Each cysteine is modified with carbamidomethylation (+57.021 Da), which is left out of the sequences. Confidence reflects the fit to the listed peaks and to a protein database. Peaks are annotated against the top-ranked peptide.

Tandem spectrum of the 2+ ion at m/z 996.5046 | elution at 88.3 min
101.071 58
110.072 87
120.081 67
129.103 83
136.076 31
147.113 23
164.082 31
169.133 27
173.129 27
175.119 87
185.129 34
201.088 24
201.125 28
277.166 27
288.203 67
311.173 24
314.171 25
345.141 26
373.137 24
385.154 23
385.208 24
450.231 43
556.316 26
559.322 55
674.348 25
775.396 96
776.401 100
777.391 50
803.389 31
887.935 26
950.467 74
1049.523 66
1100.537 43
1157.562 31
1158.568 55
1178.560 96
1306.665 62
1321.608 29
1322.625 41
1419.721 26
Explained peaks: 1178.560 -> y10; 175.119 -> y1; 950.467 -> y8; 120.081 -> imm(F); 288.203 -> y2; 1049.523 -> y9; 1306.665 -> y11; 101.071 -> imm(Q); 559.322 -> y5; 803.389 -> y7; 201.125 -> b2; 173.129 -> a2; 887.935 -> y15-NH3^2; 345.141 -> int TQD; 314.171 -> int AEI; 674.348 -> y6; 201.088 -> int AE; 311.173 -> b3-H2O; 385.208 -> int AAEI; 373.137 -> int QDE
Putative peptide: VTQDELKEVFEDAAEIR
Estimated confidence: firm
Runners-up: nothing close
Mods: none; Molecular formula: C86H138N22O32; Calculated mass: 1990.9848 Da; Bond coverage: 10 of 16; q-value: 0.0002; Taxon: Homo sapiens; Observed mass: 1990.995 Da; Order not shown by the fragments: V1-T2, Q3-L6, A13-E15

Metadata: Organisms in this study: Escherichia coli and Homo sapiens. The sample: strain: HEK-293; material: cells; method: Q Exactive, data-dependent HCD, unlabeled. Proteins were proteolysed with trypsin. Acquired with HCD fragmentation.